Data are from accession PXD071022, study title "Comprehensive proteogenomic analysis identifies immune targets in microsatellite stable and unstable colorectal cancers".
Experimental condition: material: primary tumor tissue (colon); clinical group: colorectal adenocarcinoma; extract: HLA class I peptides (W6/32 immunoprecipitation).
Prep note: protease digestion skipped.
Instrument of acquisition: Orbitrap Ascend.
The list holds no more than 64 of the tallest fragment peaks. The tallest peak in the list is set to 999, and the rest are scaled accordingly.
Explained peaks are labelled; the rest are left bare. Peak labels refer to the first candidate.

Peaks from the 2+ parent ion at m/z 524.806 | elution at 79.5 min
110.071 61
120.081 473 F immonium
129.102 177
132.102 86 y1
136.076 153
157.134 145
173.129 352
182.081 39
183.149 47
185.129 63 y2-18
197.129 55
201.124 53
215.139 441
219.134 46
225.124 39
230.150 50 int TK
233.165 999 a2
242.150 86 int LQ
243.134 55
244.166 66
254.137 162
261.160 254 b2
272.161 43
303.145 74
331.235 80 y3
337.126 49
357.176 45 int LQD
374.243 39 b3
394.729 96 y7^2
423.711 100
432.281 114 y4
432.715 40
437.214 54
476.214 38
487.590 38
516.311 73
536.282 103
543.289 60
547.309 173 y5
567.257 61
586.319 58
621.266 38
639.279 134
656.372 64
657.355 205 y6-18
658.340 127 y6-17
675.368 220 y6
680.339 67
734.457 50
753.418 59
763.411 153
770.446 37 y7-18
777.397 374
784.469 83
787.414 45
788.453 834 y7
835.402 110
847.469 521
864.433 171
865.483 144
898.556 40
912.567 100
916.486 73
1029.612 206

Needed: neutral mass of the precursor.
The neutral mass is 1047.597 Da, from (m/z − 1.00728) × 2.

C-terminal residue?
It is leucine or isoleucine (L/I).

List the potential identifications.
FILQDTKAL
Estimated confidence: very high, 99%
Competing matches: none in contention
Another precursor seems to contribute: SIADRPLYL, 2+, precursor 524.30. Ions: 201.12 [b2], 272.16 [b3], 543.29 [b5], 847.47 [y7], 916.49 [b8]